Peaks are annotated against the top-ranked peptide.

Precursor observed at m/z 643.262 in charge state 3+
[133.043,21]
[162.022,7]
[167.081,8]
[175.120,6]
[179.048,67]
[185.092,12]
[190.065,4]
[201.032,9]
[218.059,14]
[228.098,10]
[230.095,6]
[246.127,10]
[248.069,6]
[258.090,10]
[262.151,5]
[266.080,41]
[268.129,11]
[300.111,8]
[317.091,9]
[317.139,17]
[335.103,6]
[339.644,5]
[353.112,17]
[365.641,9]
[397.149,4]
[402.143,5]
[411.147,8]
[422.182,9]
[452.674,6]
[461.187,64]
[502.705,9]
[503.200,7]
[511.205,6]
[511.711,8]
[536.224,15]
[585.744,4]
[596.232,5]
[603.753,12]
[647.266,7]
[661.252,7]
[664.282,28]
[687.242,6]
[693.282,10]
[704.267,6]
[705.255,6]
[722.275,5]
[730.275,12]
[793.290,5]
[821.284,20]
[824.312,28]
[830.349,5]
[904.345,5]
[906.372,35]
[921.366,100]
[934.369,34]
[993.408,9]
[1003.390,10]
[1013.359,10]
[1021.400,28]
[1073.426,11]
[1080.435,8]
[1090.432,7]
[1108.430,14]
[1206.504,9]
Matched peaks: y1 at 175.120, y2 at 262.151, y3 at 422.182, y4 at 536.224, y5 at 664.282, y6 at 824.312, y7 at 921.366, y7²⁺ at 461.187, y8²⁺ at 511.711, y10 at 1206.504, y10²⁺ at 603.753, y11²⁺ at 647.266, b2 at 218.059, b7 at 722.275, y7-NH3 at 904.345, y7-NH3²⁺ at 452.674, y8-H2O²⁺ at 502.705, b4-H2O at 402.143, b7-H2O at 704.267, b7-NH3 at 705.255, a2 at 190.065, int. SP-H2O at 167.081, int. SP at 185.092, int. PC[Carbamidomethyl]-CO at 230.095, int. C[Carbamidomethyl]S at 248.069, int. PC[Carbamidomethyl] at 258.090, C(cam) immonium at 133.043
Suggested sequence: GC[Carbamidomethyl]TTTNSPSTPC[Carbamidomethyl]QNC[Carbamidomethyl]SR - 0.99
Chemical formula: C71H118N26O31S3
Explained intensity: 46%
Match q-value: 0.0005
From protein: Keratin, type I cytoskeletal 39 (KRT39, Q6A163)
Residues: 5-21
Organism: Homo sapiens

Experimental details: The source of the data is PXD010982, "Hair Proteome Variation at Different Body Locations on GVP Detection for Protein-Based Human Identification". The sample was sourced from Homo sapiens. Sample details: material: hair. Proteolytic enzyme: trypsin. Note that the data were acquired on Q Exactive with HCD fragmentation.